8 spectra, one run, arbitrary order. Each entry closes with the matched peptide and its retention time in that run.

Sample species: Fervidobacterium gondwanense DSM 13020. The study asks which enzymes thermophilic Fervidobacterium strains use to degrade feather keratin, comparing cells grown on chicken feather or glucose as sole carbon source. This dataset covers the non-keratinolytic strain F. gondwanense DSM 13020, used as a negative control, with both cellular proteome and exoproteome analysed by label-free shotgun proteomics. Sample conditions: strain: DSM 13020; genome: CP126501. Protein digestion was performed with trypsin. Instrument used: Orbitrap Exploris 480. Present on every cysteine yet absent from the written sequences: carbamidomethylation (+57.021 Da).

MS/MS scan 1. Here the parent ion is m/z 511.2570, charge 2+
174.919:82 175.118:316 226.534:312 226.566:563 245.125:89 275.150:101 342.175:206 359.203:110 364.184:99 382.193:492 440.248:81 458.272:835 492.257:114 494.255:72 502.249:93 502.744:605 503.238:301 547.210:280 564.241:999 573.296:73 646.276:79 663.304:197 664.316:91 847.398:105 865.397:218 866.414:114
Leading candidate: RYEDVPSR (99%)
Ions assigned: 175.118: y1, 245.125: y2-NH3, 342.175: y3-NH3, 359.203: y3, 458.272: y4, 502.249: parent-H2O^2+, 502.744: parent-NH3^2+, 547.210: b4-NH3, 564.241: b4, 573.296: y5, 646.276: b5-NH3, 663.304: b5, 847.398: b7, 865.397: y7
RT: 15.1 min

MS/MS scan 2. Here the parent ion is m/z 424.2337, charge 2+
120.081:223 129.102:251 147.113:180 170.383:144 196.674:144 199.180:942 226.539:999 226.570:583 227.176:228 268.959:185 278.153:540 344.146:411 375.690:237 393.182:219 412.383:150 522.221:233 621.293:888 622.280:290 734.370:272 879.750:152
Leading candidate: IIVEDMK (99%)
Ions assigned: 129.102: y1-H2O, 147.113: y1, 199.180: a2, 227.176: b2, 278.153: y2, 344.146: int. VED, 393.182: y3, 522.221: y4, 621.293: y5, 734.370: y6
RT: 35.0 min

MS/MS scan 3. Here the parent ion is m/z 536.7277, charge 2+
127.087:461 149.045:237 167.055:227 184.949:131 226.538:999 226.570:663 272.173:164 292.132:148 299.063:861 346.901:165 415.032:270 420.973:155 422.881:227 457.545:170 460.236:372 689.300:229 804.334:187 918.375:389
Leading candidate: GPNDNDMGPR (99%)
Ions assigned: 127.087: a2, 272.173: y2, 460.236: y4, 689.300: y6, 804.334: y7, 918.375: y8
RT: 15.9 min

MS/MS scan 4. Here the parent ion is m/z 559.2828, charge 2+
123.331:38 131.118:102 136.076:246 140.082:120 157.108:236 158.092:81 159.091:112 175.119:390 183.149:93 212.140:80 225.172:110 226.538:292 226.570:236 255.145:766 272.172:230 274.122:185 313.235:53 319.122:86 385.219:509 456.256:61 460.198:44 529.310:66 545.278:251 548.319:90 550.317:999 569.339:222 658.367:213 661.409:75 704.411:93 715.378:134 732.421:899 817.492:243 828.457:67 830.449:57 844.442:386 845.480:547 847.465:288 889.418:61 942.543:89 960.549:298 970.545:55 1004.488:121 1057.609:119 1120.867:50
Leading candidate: ICWLGQGQR (99%)
Ions assigned: 157.108: y1-H2O, 158.092: y1-NH3, 159.091: imm W, 175.119: y1, 274.122: b2, 460.198: b3, 545.278: y5, 658.367: y6, 844.442: y7
RT: 48.2 min

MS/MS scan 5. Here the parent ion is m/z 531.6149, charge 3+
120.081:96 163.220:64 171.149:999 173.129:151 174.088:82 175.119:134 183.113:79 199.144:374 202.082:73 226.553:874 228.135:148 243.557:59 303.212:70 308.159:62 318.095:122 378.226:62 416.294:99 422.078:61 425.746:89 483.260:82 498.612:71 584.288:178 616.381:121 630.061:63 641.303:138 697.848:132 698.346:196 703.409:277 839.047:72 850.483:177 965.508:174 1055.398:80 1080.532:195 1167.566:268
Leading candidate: VVLNSDDFSEALKR (99%)
Ions assigned: 120.081: imm F, 171.149: a2, 174.088: int. NS-CO, 175.119: y1, 199.144: b2, 202.082: int. NS, 228.135: int. LN, 303.212: y2, 318.095: int. SDD, 416.294: y3, 425.746: y7^2+, 483.260: y8^2+, 584.288: y10^2+, 616.381: y5, 641.303: y11^2+, 697.848: y12^2+, 698.346: y12^2+ isotope, 703.409: y6, 850.483: y7, 965.508: y8, 1080.532: y9, 1167.566: y10
RT: 57.3 min

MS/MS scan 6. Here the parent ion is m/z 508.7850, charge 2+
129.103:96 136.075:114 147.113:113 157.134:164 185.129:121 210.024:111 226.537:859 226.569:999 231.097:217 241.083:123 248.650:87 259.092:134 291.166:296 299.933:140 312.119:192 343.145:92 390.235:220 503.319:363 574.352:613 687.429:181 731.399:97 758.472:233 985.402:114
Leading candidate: EEALALVGSK (99%)
Ions assigned: 129.103: y1-H2O, 147.113: y1, 157.134: int. AL-CO, 185.129: int. AL, 231.097: a2, 241.083: b2-H2O, 259.092: b2, 291.166: y3, 312.119: b3-H2O, 390.235: y4, 503.319: y5, 574.352: y6, 687.429: y7, 758.472: y8
RT: 45.3 min

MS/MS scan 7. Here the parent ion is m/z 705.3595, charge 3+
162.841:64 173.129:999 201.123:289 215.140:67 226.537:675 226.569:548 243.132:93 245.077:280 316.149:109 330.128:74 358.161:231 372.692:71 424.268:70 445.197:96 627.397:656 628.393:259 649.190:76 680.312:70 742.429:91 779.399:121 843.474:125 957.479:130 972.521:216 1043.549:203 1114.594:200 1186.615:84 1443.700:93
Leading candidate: SLDELIEEAAAETDPAVRGK (99%)
Ions assigned: 173.129: a2, 201.123: b2, 245.077: int. DE, 316.149: b3, 358.161: int. LDE, 424.268: int. PAVR, 445.197: b4, 627.397: y6, 742.429: y7, 843.474: y8, 957.479: y18^2+, 972.521: y9, 1043.549: y10, 1114.594: y11, 1443.700: y14
RT: 89.1 min

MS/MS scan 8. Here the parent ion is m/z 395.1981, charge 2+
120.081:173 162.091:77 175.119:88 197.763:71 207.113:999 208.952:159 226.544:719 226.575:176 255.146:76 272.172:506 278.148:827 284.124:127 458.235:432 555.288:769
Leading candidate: SFPGEPR (95%)
Ions assigned: 120.081: imm F, 175.119: y1, 207.113: a2, 255.146: y2-NH3, 272.172: y2, 278.148: y5^2+, 284.124: int. PGE, 458.235: y4, 555.288: y5
RT: 25.9 min